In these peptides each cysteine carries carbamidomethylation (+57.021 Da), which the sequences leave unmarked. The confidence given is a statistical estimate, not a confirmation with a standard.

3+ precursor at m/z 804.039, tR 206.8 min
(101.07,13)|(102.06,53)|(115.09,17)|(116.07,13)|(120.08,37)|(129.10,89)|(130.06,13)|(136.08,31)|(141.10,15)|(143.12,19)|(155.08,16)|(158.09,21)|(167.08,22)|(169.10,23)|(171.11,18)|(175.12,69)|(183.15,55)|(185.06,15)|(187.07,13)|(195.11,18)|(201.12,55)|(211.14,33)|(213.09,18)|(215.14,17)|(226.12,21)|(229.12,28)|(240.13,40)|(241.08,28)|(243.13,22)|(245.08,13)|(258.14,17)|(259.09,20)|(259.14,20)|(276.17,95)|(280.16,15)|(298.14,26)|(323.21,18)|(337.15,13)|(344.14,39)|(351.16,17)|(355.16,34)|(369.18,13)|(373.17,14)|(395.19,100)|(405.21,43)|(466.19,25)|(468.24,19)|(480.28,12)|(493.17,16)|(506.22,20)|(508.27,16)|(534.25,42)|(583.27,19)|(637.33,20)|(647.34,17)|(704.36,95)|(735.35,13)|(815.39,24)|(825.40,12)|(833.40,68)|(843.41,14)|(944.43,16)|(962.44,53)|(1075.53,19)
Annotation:
- 175.12: y1
- 276.17: y2
- 405.21: y3
- 534.25: y4
- 647.34: y5
- 704.36: y6
- 833.40: y7
- 962.44: y8
- 1075.53: y9
- 258.14: b2
- 373.17: b3
- 843.41: b7
- 158.09: y1-NH3
- 259.14: y2-NH3
- 815.39: y7-H2O
- 944.43: y8-H2O
- 735.35: y13-H3PO4++
- 240.13: b2-H2O
- 355.16: b3-H2O
- 468.24: b4-H2O
- 583.27: b5-H2O
- 825.40: b7-H2O
- 102.06: a1
- 143.12: int GL-CO
- 171.11: int GL
- 183.15: int PL-CO
- 187.07: int EG
- 201.12: int DL-CO
- 211.14: int PL
- 215.14: int LE-CO
- 229.12: int DL
- 241.08: int EE-H2O
- 243.13: int LE
- 259.09: int EE
- 344.14: int DLD
- 493.17: int PLS(+79.97)D
ID: EKDLDLEPLS(+79.97)DLEEGLEETR
Estimated confidence: near certain
Bonds covered: 12 of 19 | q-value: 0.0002 | Source protein: Lysine-specific demethylase 5A (KDM5A, P29375) | Protein positions: 1102-1121 | Species: Homo sapiens | Precursor neutral mass: 2409.095 Da | Stretches of unproven order: E1-K2, L4-E7, P8-D11

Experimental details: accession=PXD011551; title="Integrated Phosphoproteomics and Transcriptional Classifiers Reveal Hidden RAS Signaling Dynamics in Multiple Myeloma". Origin (species): Homo sapiens. Sample details: health: multiple myeloma; strain: MM.1S; extract: phosphopeptide enrichment (Fe3+-IMAC). The digestion used trypsin. MS/MS on Q Exactive Plus, fragmentation by HCD.